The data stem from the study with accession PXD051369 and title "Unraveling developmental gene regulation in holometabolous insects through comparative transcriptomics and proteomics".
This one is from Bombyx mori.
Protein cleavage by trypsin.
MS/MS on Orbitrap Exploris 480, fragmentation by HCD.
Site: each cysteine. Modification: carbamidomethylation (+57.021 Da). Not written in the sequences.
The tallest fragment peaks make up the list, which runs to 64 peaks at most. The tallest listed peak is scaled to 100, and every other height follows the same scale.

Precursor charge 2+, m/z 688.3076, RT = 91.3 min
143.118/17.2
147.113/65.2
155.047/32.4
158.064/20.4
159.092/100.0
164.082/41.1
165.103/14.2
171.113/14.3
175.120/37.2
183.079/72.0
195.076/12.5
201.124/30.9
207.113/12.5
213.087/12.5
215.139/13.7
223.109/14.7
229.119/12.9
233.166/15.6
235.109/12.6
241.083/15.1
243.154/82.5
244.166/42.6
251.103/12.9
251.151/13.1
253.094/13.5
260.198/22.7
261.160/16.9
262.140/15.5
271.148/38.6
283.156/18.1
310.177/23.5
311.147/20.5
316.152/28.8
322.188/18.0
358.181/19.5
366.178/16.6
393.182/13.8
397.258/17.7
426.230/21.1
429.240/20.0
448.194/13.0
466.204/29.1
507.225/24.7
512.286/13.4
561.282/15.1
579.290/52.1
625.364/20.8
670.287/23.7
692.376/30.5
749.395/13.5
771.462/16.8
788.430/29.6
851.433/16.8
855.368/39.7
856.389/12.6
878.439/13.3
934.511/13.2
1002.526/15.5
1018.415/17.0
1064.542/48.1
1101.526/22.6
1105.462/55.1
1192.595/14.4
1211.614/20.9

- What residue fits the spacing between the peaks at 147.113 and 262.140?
  With a residue mass of 115.027, aspartate (D) matches the gap of 115.027.

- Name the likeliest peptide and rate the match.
  [+26.0157]-MLSYGQYNMDK [probable, 85%]

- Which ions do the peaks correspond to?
  y1: 147.113
y2: 262.140
y3: 393.182
y4: 507.225
y5: 670.287
y7: 855.368
y9: 1105.462
b1: 158.064
b2: 271.148
b3: 358.181
a2: 243.154